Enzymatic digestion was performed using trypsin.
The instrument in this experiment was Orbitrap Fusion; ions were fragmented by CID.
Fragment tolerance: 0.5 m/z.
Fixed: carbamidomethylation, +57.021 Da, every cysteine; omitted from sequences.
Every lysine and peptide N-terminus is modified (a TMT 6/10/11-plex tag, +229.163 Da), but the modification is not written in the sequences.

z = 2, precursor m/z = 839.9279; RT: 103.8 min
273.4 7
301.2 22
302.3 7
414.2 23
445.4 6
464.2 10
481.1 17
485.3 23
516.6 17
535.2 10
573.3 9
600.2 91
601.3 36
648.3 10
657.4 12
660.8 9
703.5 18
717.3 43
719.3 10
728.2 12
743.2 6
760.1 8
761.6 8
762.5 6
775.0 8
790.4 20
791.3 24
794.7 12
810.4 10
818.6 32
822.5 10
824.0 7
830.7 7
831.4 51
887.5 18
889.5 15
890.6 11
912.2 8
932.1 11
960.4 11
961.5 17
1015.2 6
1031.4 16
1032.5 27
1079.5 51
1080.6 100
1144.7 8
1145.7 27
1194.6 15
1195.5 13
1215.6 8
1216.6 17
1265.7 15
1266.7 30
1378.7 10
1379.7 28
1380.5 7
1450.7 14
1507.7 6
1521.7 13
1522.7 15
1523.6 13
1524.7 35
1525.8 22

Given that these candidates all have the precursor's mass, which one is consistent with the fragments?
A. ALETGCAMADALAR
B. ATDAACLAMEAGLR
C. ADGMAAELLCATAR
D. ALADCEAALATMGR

Best fit: D

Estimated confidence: 99%
Annotation:
301.2 b1
414.2 b2
464.2 y4
485.3 b3
535.2 y5
600.2 b4
601.3 b4 M+1
648.3 y6
719.3 y7
790.4 y8
830.7 parent-H2O^2
960.4 b7
1031.4 b8
1079.5 y10
1144.7 b9
1194.6 y11
1195.5 y11 M+1
1215.6 b10
1378.7 y13